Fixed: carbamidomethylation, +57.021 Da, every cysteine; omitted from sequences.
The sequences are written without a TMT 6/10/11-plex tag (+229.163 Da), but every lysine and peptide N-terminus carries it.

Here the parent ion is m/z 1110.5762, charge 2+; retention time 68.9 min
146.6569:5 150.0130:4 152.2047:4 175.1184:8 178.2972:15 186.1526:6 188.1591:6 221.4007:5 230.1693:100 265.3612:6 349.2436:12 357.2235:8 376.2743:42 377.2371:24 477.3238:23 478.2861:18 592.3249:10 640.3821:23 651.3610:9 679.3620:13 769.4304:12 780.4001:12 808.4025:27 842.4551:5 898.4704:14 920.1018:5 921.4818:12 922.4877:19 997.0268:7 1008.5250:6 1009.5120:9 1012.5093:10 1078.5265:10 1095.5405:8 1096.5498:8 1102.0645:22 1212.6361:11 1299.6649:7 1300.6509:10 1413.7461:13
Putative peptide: FTNSELSSLNEEYTK
Assignment confidence: confident, 99%
PTMs: only the fixed ones
Calculated monoisotopic mass: 2219.1363 Da
Share of listed intensity explained: 74%
Backbone bonds with an ion: 14 of 14
Source protein: DNA mismatch repair protein Msh2 (Msh2, P43247)
Protein's organism: Mus musculus
Order not shown by the fragments: none
Fragment annotation:
146.6569 5 unassigned
150.0130 4 unassigned
152.2047 4 unassigned
175.1184 8 unassigned
178.2972 15 unassigned
186.1526 6 unassigned
188.1591 6 unassigned
221.4007 5 unassigned
230.1693 100 cleaved tag
265.3612 6 unassigned
349.2436 12 a1
357.2235 8 unassigned
376.2743 42 y1
377.2371 24 b1
477.3238 23 y2
478.2861 18 b2
592.3249 10 b3
640.3821 23 y3
651.3610 9 a4
679.3620 13 b4
769.4304 12 y4
780.4001 12 unassigned
808.4025 27 b5
842.4551 5 unassigned
898.4704 14 y5
920.1018 5 unassigned
921.4818 12 b6
922.4877 19 unassigned
997.0268 7 unassigned
1008.5250 6 b7
1009.5120 9 unassigned
1012.5093 10 y6
1078.5265 10 b8-NH3
1095.5405 8 b8
1096.5498 8 b8 isotope
1102.0645 22 precursor-NH3 2+
1212.6361 11 y8
1299.6649 7 y9
1300.6509 10 unassigned
1413.7461 13 unassigned

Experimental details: The study's record names Homo sapiens and Mus musculus. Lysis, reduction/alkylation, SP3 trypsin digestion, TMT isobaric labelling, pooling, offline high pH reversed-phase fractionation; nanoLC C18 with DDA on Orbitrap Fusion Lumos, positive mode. Sample details: method: TMT isobaric labelling, high pH reversed-phase fractionation, nanoLC-MS/MS DDA; fraction: fraction 11. Protein digestion was performed with trypsin. The data were collected using HCD fragmentation.